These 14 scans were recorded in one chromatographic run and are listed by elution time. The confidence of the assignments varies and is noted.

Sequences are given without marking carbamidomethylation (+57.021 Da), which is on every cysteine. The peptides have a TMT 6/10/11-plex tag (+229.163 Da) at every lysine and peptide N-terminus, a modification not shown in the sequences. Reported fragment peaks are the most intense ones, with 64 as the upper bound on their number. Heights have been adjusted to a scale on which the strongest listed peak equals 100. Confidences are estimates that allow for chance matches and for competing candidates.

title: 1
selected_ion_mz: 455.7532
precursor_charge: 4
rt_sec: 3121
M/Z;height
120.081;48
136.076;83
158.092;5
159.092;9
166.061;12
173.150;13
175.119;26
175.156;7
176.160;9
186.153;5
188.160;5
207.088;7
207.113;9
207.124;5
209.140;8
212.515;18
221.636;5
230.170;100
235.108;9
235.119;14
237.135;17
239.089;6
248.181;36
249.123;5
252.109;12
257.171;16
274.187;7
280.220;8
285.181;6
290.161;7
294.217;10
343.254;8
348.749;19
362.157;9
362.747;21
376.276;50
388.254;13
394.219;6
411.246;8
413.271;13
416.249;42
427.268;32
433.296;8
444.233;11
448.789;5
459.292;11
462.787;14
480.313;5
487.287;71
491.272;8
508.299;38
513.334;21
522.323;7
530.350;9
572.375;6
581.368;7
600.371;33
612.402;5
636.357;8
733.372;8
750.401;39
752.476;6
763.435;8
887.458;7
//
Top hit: WALYAVHNQPHVR (confidence 99%)
Theoretical neutral mass: 1818.9845 Da
Precursor error: -0.4 ppm
Source protein: Sulfite oxidase, mitochondrial (Suox, Q8R086)
Taxon: Mus musculus
Fragment ions: whole tag 230.170, imm Y 136.076, b2 487.287, b1 416.249, y6 750.401, y4 508.299, b3 600.371, y1 175.119, int VH 237.135, int PH 235.119, a1 388.254, int HN 252.109, y7^2+ 444.233, a2 459.292, int YA-CO 207.113, int YA 235.108, imm W 159.092, b4 763.435, y5 636.357, int VH-CO 209.140, y3 411.246, y6-NH3 733.372, y4-NH3 491.272, y7 887.458, y2 274.187, y3-NH3 394.219, a3 572.375, y1-NH3 158.092, int PH-CO 207.124

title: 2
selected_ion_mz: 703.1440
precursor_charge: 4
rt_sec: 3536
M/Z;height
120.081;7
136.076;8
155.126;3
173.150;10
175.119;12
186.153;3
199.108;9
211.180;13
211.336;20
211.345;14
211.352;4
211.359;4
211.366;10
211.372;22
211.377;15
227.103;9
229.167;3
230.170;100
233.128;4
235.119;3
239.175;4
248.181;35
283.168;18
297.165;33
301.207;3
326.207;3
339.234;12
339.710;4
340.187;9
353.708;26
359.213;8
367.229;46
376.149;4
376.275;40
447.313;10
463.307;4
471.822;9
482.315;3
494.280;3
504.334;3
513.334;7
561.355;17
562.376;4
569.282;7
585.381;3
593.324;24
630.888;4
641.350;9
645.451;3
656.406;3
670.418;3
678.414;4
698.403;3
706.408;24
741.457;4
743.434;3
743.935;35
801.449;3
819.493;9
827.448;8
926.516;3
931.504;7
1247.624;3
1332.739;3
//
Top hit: HPELLQPYDPEKNEVNAK at M+1 (confidence 99%)
Theoretical neutral mass: 2807.5426 Da
Source protein: Cingulin-like protein 1 (Cgnl1, Q6AW69)
Taxon: Mus musculus
Fragment ions: whole tag 230.170, b1 367.229, y1 376.275, y9^2+ 743.935, b3^2+ 297.165, b4^2+ 353.708, b3 593.324, b4 706.408, y3 561.355, a1 339.234, y2 447.313, int PE-CO 199.108, int PE 227.103, b5 819.493, int PEL 340.187, imm Y 136.076, int PEKNE 827.448, y12^2+ 931.504, a4 678.414, y7^2+ 630.888, int PYD 376.149, int PEKN 698.403, int PEKNEV 926.516, y10^2+ 801.449

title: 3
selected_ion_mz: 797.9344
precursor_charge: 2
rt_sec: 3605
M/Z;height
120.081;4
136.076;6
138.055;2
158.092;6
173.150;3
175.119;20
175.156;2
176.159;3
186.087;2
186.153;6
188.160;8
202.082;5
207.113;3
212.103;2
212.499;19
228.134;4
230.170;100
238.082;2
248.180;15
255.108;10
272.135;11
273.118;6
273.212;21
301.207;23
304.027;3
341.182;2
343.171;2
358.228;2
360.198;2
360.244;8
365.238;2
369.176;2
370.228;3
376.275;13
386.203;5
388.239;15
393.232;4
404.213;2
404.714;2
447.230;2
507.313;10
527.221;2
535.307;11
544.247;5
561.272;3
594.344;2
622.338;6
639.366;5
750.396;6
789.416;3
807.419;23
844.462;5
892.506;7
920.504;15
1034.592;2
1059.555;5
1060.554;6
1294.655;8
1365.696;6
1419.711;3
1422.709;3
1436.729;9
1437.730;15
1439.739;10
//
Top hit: no confident match

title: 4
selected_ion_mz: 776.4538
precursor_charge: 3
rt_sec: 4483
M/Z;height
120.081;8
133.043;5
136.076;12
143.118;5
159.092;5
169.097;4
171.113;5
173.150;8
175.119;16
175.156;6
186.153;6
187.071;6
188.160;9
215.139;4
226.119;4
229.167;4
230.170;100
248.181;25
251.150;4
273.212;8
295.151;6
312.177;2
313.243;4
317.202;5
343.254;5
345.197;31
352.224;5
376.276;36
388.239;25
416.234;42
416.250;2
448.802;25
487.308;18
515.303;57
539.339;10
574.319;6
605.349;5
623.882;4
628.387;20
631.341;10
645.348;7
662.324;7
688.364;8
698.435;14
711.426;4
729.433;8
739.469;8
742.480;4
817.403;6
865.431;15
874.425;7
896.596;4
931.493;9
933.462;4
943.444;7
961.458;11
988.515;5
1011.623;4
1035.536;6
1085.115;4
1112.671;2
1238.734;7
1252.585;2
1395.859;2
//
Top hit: DAVITSN[Deamidated]GLLTDKYK at M+1 (confidence 90%)
Theoretical neutral mass: 2325.3400 Da
Source protein: Alpha-aminoadipic semialdehyde synthase, mitochondrial (Aass, Q99K67)
Taxon: Mus musculus
Fragment ions: whole tag 230.170, b3 515.303, b2 416.234, y1 376.276, b1 345.197, a2 388.239, y3^2+ 448.802, b4 628.387, a3 487.308, y8^2+ 698.435, imm Y 136.076, y2 539.339, b7 931.493, b5 729.433, int AV 171.113, b8 988.515, int AV-CO 143.118, a1 317.202, y3 896.596, y4 1011.623, b5-H2O 711.426, int IT 215.139, y8 1395.859, y5 1112.671

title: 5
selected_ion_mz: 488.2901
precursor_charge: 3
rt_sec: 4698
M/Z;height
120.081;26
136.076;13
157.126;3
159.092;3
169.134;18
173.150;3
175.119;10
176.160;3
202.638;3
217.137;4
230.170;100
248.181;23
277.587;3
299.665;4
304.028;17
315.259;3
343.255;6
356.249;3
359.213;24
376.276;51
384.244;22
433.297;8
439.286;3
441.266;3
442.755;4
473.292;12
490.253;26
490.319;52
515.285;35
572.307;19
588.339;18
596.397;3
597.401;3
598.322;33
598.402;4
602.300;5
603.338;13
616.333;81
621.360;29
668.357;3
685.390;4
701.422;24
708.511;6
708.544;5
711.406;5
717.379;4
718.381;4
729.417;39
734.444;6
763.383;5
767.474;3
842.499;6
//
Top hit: PGMTLLMNK (confidence 99%)
Theoretical neutral mass: 1461.8453 Da
Precursor error: +2.1 ppm
Fragment ions: whole tag 230.170, b4 616.333, y2 490.319, y1 376.276, b5 729.417, b3 515.285, b4-H2O 598.322, y3 621.360, y4-NH3^2+ 359.213, a5 701.422, b2 384.244, a4 588.339, y2-NH3 473.292, y4 734.444, b6 842.499, b5-H2O 711.406, a2 356.249

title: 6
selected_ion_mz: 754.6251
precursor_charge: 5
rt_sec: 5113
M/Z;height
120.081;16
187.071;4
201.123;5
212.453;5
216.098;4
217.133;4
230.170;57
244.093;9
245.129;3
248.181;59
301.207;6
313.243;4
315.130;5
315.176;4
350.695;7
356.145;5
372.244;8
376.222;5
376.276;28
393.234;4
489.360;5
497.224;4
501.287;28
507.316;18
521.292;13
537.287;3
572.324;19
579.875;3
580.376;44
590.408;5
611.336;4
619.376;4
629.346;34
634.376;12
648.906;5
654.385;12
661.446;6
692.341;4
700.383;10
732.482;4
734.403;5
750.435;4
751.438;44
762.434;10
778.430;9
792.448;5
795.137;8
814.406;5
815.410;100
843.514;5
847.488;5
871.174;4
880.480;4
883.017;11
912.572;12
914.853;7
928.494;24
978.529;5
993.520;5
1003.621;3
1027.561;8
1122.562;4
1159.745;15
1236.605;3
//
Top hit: AAEAGADLVMLDNFKPEELHPTAATLKAR at M+2 (confidence 85%)
Theoretical neutral mass: 3766.0696 Da
Source protein: Nicotinate-nucleotide pyrophosphorylase [carboxylating] (Qprt, Q91X91)
Taxon: Mus musculus
Fragment ions: b7 815.410, whole tag 230.170, b5 629.346, b3 501.287, b8 928.494, b4 572.324, imm F 120.081, b6 700.383, int GAD 244.093, b9 1027.561, b2 372.244, b1 301.207, int DNFK 734.403, int AGAD 315.130, int PEE 356.145, b5-H2O 611.336, int NFK 619.376

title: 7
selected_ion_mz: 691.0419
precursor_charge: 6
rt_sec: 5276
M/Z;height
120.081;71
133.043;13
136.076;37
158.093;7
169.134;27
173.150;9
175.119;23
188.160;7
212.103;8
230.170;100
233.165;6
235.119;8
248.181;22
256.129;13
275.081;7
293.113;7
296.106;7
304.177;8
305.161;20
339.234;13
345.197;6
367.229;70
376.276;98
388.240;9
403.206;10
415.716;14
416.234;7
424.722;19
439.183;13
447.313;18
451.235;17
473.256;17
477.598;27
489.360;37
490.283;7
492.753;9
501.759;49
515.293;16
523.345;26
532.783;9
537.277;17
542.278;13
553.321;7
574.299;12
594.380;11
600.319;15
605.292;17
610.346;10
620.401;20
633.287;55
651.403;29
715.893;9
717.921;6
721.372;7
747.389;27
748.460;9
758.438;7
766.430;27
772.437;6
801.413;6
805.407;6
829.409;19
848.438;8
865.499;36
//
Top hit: HPPEN[Deamidated]GKPNILNCYVTQFHPPHIEIQMLK at M+1 (confidence 80%)
Fragment ions: whole tag 230.170, y1 376.276, imm F 120.081, b1 367.229, y2 489.360, imm Y 136.076, b9^3+ 477.598, y3 620.401, b10^3+ 515.293, imm C(cam) 133.043, a1 339.234, int PPEN[Deamidated] 439.183, int PPHIE 574.299, b7^2+ 610.346, b5^2+ 403.206, b9^2+ 715.893, y4 748.460, y10^2+ 717.921, b5 805.407, b10^2+ 772.437

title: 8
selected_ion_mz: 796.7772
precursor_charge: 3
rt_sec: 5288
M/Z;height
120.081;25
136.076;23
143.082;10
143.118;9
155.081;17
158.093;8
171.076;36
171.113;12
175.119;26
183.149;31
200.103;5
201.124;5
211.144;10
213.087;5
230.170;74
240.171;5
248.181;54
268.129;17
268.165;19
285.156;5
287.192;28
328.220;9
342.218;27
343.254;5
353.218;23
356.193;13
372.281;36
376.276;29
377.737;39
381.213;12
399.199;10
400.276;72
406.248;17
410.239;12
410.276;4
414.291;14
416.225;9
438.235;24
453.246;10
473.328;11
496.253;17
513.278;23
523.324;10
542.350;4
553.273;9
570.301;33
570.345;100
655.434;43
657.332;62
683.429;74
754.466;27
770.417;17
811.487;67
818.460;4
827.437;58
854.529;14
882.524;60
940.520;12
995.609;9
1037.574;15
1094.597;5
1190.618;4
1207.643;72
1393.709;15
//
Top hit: GLP[Oxidation]GIAGALGEP[Oxidation]GPLGISGPP[Oxidation]GAR (confidence 75%)
Fragment ions: b4 570.345, b5 683.429, whole tag 230.170, b2 400.276, y13 1207.643, b7 811.487, y7 657.332, b8 882.524, y9 827.437, a5 655.434, a2 372.281, int P[Oxidation]G 171.076, y6 570.301, int PL-CO 183.149, b1 287.192, b6 754.466, y1 175.119, int P[Oxidation]GPLG 438.235, y5 513.278, int GPL 268.165, int GP 155.081, y8 770.417, y5-NH3 496.253, int P[Oxidation]GP 268.129, y15 1393.709, y11 1037.574, a8 854.529, int P[Oxidation]GPL 381.213, int GI 171.113, y10 940.520, int P[Oxidation]G-CO 143.082, y4-NH3 399.199, int PL 211.144, y4 416.225, int GI-CO 143.118, b9 995.609, y6-NH3 553.273, y1-NH3 158.093, int IS 201.124, y12 1094.597, y4-NH3^2+ 200.103, y13-NH3 1190.618, a4 542.350

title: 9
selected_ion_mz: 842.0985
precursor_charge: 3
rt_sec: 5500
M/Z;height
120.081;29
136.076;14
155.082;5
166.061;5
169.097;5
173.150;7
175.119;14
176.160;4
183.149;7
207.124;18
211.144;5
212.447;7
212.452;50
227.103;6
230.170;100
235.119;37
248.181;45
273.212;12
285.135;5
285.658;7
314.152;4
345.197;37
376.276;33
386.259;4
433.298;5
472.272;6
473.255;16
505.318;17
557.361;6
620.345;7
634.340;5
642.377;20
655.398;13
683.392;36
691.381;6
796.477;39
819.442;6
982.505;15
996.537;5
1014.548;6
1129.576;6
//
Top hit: N[Deamidated]GAPIIMSFPHFYQADEK (confidence 99%)
Theoretical neutral mass: 2523.2874 Da
Precursor error: -5.4 ppm
Source protein: Lysosome membrane protein 2 (Scarb2, O35114)
Taxon: Mus musculus
Fragment ions: whole tag 230.170, b6 796.477, int PH 235.119, b1 345.197, b5 683.392, y1 376.276, imm F 120.081, int PH-CO 207.124, y2 505.318, b3 473.255, y6 982.505, imm Y 136.076, a5 655.398, int PI-CO 183.149, y3 620.345, y4 691.381, b8 1014.548, y7 1129.576, y5 819.442, b8-H2O 996.537, int HF 285.135, int AP 169.097, int PI 211.144

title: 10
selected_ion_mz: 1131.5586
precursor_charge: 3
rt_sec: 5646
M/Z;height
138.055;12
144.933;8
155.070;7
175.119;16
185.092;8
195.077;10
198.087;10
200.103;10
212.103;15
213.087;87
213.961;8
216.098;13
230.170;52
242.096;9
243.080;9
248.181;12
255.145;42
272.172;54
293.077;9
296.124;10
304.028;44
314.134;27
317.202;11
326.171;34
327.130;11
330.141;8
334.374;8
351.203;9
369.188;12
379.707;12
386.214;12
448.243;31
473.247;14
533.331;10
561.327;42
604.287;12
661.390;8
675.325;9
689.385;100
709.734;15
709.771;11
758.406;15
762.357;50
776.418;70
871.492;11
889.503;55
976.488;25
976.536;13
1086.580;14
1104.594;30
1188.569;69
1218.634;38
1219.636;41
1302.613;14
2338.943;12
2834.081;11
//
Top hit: SMLQSLSQNPDLAAQM[Oxidation]QNPDTLSAMSNPR at M+2 (confidence 75%); else SMLQSLSQNP[Oxidation]DLAAQMQNPDTLSAMSNPR at M+2 (confidence 10%)
Source protein: Isoform 2 of Ubiquilin-1 (Ubqln1, Q8R317-2)
Taxon: Mus musculus
Fragment ions, taking the likeliest candidate: b4 689.385, int PD 213.087, b5 776.418, y11 1188.569, b6 889.503, y2 272.172, whole tag 230.170, y7 762.357, b3 561.327, y2-NH3 255.145, b9 13C 1219.636, b9 1218.634, int PDL 326.171, b2 448.243, b8 1104.594, int PDT 314.134, y9 976.488, y1 175.119, int NP 212.103, b5-H2O 758.406, y12 1302.613, y4 473.247, b8-H2O 1086.580, int QS 216.098, b7 976.536, y3-NH3 369.188, y5 604.287, y3 386.214, b1 317.202, int NPD 327.130, b6-H2O 871.492, int QS-H2O 198.087, a3 533.331, int AQ 200.103, int PDT-H2O 296.124, y6 675.325, int PD-CO 185.092, a4 661.390, int SQN 330.141

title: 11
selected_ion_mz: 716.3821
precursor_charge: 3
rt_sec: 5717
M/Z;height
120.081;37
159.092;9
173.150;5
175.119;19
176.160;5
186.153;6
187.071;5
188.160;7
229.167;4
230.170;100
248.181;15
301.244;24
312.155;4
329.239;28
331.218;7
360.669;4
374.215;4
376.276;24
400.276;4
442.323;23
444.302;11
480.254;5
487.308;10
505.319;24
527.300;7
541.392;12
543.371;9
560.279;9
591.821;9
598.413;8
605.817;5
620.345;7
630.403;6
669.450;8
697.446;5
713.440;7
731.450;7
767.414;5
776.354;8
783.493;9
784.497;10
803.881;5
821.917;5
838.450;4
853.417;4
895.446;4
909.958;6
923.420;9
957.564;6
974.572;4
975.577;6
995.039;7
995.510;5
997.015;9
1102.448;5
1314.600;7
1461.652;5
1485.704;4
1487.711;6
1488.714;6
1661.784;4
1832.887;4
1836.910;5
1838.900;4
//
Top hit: VLVGANFEEVAFDEK, carrying a sodium ion in place of a proton (+21.982 Da) at an undetermined site (confidence 90%)
Source protein: Protein disulfide-isomerase (P4hb, P09103)
Taxon: Mus musculus
Fragment ions: whole tag 230.170, imm F 120.081, b1 329.239, y1 376.276, y2 505.319, a1 301.244, b2 442.323, b3 541.392, y2-H2O 487.308, b6 783.493, b4 598.413, b5 669.450, y3 620.345, y14^2+ 909.958, y12^2+ 803.881, y4 767.414, y13^2+ 853.417, y5 838.450

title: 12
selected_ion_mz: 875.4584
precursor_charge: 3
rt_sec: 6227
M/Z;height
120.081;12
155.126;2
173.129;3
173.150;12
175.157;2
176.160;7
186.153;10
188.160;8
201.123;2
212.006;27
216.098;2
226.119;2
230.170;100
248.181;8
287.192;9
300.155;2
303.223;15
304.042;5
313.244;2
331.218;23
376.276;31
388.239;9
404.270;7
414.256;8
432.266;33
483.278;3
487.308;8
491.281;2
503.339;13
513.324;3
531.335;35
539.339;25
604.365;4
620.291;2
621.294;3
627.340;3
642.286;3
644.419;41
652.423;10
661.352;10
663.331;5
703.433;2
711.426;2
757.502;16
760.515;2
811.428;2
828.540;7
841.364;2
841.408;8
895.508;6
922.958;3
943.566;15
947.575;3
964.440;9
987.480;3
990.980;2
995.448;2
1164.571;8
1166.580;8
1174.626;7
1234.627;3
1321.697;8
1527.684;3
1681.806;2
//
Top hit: TTVLLADMNDFGTVNEIYK + a sodium ion in place of a proton (+21.982 Da) (site open) (confidence 90%)
Source protein: 2-iminobutanoate/2-iminopropanoate deaminase (Rida, P52760)
Taxon: Mus musculus
Fragment ions: whole tag 230.170, b4 644.419, b3 531.335, b2 432.266, y1 376.276, y2 539.339, b1 331.218, b5 757.502, b7 943.566, a1 303.223, a3 503.339, imm F 120.081, y3 652.423, y9^2+ 661.352, b2-H2O 414.256, y9 1321.697, y12^2+ 841.408, y8 1174.626, a2 404.270, b6 828.540, int TV-CO 173.129, b3-H2O 513.324, int TV 201.123, y12 1681.806, y15^2+ 990.980, int LAD 300.155

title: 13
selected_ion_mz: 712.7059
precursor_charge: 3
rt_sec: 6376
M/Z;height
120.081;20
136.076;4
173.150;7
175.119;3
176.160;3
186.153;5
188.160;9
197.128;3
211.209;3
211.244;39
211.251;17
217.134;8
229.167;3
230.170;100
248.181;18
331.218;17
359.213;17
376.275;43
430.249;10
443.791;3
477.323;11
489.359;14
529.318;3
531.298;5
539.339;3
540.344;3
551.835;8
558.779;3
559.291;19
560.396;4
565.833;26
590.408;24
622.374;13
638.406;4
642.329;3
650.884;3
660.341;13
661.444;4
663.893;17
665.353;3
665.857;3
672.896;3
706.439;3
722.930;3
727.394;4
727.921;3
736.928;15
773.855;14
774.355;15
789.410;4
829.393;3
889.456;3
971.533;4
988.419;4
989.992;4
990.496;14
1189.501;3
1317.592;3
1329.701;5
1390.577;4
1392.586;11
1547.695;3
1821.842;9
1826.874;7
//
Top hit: EAETFPFNPFDLTK with a sodium ion in place of a proton (+21.982 Da); the site is not settled (confidence 90%)
Source protein: Catalase (Cat, P24270)
Taxon: Mus musculus
Fragment ions: whole tag 230.170, y1 376.275, y3 590.408, imm F 120.081, b3 559.291, b1 359.213, a1 331.218, b4 660.341, y2 477.323, b2 430.249, y9 1329.701, a3 531.298, y6 971.533, y11^2+ 789.410, y9^2+ 13C 665.857, b4-H2O 642.329, y9^2+ 665.353, y13^2+ 889.456

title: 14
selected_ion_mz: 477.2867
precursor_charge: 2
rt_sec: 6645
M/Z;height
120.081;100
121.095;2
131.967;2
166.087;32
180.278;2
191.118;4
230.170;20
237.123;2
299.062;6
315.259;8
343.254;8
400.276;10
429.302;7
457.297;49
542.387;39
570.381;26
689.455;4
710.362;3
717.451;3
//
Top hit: IGGIFAF (confidence 99%)
Theoretical neutral mass: 952.5585 Da
Precursor error: +0.4 ppm
Source protein: Sterol carrier protein 2 (Scp2, P32020)
Taxon: Mus musculus
Fragment ions: imm F 120.081, b3 457.297, a4 542.387, y1 166.087, b4 570.381, whole tag 230.170, b2 400.276, a1 315.259, b1 343.254, a3 429.302, a5 689.455, b5 717.451, y2 237.123

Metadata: Origin (species): Mus musculus. Conditions of this sample: material: liver. For digestion, trypsin was used. What were the spectra measured on? Q Exactive HF.